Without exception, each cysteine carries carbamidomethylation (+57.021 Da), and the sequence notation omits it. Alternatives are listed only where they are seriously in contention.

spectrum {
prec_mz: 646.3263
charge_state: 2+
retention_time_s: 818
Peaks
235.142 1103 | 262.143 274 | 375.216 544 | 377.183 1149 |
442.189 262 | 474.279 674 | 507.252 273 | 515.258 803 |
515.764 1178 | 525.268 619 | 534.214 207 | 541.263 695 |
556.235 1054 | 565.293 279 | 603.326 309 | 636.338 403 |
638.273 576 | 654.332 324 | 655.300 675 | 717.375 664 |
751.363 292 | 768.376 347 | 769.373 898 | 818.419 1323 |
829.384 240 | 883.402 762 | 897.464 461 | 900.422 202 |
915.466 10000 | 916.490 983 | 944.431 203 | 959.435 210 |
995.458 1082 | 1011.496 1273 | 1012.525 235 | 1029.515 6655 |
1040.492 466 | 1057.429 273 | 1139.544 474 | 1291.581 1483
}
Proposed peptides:
1. YVNPTNEVIDK | 99%
Modifications: none | Precursor mass error: -5.8 ppm | Intensity explained: 63% | Backbone bonds with an ion: 7 of 10 | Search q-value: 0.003 | Cleavage: one end was not made by the enzyme
Labelled peaks:
262.143 y2
375.216 y3
603.326 y5
717.375 y6
818.419 y7
915.466 y8
1029.515 y9
515.258 y9++
377.183 b3
897.464 y8-H2O
1011.496 y9-H2O
900.422 b8-NH3
1012.525 b9-H2O
235.142 a2
442.189 internal-PTNE

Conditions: The digest was prepared with trypsin. Measurements were performed with timsTOF Pro as the instrument.